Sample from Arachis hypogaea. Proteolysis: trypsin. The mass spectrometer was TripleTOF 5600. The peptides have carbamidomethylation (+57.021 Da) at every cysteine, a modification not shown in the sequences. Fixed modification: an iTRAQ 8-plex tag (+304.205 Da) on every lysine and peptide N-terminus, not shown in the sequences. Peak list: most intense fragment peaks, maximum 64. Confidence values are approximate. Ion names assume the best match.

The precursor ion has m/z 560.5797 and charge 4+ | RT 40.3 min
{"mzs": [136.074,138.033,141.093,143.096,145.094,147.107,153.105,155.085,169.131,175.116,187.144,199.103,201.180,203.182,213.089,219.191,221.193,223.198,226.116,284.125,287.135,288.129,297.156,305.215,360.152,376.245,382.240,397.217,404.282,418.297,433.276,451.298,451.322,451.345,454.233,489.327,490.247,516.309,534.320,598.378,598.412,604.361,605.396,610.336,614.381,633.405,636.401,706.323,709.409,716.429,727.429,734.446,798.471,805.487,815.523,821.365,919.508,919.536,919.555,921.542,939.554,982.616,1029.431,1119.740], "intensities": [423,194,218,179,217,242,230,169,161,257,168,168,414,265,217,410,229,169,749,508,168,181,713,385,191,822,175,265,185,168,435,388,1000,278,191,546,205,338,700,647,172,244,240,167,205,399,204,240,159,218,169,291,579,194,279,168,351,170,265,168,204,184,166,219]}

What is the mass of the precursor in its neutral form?
The value is 2238.290 Da, the product of (m/z − 1.00728) and 4.

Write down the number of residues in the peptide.
A total of 16 residues.

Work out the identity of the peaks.
287.135 (internal TAN), 297.156 (internal PQA), 305.215 (whole tag), 376.245 (b1+), 433.276 (b2+), 451.322 (y1+), 516.309 (b3-H2O+), 534.320 (b3+), 598.378 (y2+), 604.361 (y8++), 709.409 (y3-H2O+), 716.429 (b5-H2O+), 727.429 (y3+), 734.446 (b5+), 798.471 (y4+), 805.487 (b6+), 919.508 (b7+)

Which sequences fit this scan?
AGTVTANIPQAIAEFK
Confidence: 99%

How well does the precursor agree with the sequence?
Theory gives m/z 560.5781; the error is then +2.8 ppm.